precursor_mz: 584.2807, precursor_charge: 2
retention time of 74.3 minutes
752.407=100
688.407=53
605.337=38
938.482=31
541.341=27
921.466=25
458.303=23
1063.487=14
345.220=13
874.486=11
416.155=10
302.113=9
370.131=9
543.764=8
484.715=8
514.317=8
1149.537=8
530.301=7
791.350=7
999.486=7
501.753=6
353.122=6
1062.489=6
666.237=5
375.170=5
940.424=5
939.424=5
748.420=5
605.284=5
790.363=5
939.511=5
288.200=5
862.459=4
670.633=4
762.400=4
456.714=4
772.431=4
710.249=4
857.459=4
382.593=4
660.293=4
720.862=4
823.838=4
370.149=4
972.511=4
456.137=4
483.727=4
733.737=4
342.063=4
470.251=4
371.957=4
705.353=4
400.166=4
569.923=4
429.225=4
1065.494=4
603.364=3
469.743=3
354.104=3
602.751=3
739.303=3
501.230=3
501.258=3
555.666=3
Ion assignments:
* 288.20 = y2
* 345.22 = y3
* 458.30 = y4
* 605.34 = y5
* 752.41 = y6
* 938.48 = y7
* 469.74 = y7(2+)
* 416.16 = b3
* 710.25 = b5
* 541.34 = y5-CH4SO
* 688.41 = y6-CH4SO
* 874.49 = y7-CH4SO
* 921.47 = y7-NH3
* 302.11 = internal-DW
Match: NDWFM(ox)LGLR, 0.99
Modified residues: oxidation on M5
Calculated monoisotopic mass: 1166.5543 Da
Error: -6.3 ppm
Share of listed intensity explained: 59%
Backbone bonds with an ion: 6 of 8
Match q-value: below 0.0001
Protein: Sex hormone-binding globulin (SHBG, F6PWN7)
Organism: Bos taurus
Observed mass: 1166.547 Da

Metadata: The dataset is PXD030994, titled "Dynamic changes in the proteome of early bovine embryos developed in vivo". Organism of origin: Bos taurus. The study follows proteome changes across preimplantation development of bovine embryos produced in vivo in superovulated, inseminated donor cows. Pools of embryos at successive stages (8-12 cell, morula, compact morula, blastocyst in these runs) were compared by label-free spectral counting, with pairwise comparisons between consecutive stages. Sample conditions: strain: Holstein (donor dams); material: pooled embryos; setting: developed in vivo; time: blastocyst. The proteins were cleaved with trypsin. Spectrometer: timsTOF Pro.